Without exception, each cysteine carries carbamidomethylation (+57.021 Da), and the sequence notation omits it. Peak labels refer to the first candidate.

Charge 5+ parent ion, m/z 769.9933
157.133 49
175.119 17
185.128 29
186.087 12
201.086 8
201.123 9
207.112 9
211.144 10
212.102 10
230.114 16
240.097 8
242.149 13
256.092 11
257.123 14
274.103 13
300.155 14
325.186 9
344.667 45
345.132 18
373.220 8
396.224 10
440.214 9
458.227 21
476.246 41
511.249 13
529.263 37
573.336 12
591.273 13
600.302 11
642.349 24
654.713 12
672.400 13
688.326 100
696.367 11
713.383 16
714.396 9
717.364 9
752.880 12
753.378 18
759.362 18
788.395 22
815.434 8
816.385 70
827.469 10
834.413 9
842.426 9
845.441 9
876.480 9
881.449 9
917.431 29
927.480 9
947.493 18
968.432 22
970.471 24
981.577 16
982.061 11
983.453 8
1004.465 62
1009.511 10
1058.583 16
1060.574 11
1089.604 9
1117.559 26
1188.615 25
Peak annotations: a2 (157.133), y1 (175.119), b2 (185.128), int. AN (186.087), int. AE (201.086), int. LS (201.123), y4-NH3 2+ (230.114), int. QI (242.149), int. DSA-H2O (256.092), int. ANA (257.123), int. DSA (274.103), b3 (300.155), y6 2+ (344.667), b5-H2O (440.214), b5 (458.227), y4 (476.246), b6-H2O (511.249), b6 (529.263), y5 (591.273), b7 (642.349), y6 (688.326), b8 (713.383), y7 (759.362), y8 (816.385), b9 (842.426), y9 (917.431), y10 (1004.465)
Peptide: ALDSAALAEQIAAVLTHPDAALQMANAALSTGAPDATER
Match probability: 0.90
PTMs: none; Elemental formula: C163H269N47O58S; Theoretical neutral mass: 3844.9265 Da; Precursor mass error: +0.9 ppm; Matched intensity: 60%; Protein: UDP-N-acetylglucosamine--N-acetylmuramyl-(pentapeptide) pyrophosphoryl-undecaprenol N-acetylglucosamine transferase (murG, Q5LU63); Residues the ladder does not order: A1-L2, S4-A5, Q10-L29, A36-E38

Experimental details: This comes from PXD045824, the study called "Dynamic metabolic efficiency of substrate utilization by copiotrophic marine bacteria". Species listed for the study: Alteromonas macleodii and Ruegeria pomeroyi DSS-3. Protein digestion was performed with trypsin. MS/MS acquired on Orbitrap Fusion.